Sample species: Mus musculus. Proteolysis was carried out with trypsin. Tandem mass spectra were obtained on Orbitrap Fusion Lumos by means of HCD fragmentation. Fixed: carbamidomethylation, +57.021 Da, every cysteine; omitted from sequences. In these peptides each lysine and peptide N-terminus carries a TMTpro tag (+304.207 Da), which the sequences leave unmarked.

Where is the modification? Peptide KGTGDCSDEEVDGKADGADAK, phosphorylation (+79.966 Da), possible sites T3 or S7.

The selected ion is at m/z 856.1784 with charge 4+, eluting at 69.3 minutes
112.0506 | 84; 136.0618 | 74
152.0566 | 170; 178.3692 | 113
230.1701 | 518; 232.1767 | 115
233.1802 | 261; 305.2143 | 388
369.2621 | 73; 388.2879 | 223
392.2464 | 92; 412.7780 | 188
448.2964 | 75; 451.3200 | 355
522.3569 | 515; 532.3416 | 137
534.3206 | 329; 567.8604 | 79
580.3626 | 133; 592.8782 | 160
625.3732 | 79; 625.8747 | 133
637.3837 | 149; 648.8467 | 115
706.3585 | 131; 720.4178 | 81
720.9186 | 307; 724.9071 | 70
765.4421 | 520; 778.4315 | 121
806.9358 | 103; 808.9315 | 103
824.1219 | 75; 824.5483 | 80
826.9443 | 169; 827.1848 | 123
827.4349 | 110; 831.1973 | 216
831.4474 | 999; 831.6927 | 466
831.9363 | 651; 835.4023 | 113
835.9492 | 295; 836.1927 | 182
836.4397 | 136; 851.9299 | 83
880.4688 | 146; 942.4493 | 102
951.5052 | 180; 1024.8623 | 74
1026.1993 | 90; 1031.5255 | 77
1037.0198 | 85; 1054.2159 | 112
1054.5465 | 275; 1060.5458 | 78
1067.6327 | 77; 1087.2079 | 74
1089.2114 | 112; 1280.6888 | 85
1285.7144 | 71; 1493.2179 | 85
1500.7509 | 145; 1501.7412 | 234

The peptide is KGTGDCS(ph)DEEVDGKADGADAK, with the modification on S7. b3++ at 448.2964, b5++ at 534.3206 and b5 at 1067.6327: consistent with S7, not with T3.

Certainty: 0.99
Assignments: {"tag ion": 305.2143, "b1++": 369.2621, "b3++": 448.2964, "y1": 451.3200, "y2": 522.3569, "b5++": 534.3206, "y3": 637.3837, "b7-H3PO4++": 648.8467, "b8-H3PO4++": 706.3585, "y9++": 720.9186, "y5": 765.4421, "y10++": 778.4315, "b10-H3PO4++": 835.4023, "prec-NH3++++": 851.9299, "y6": 880.4688, "b12-H3PO4++": 942.4493, "y7": 951.5052, "b5": 1067.6327}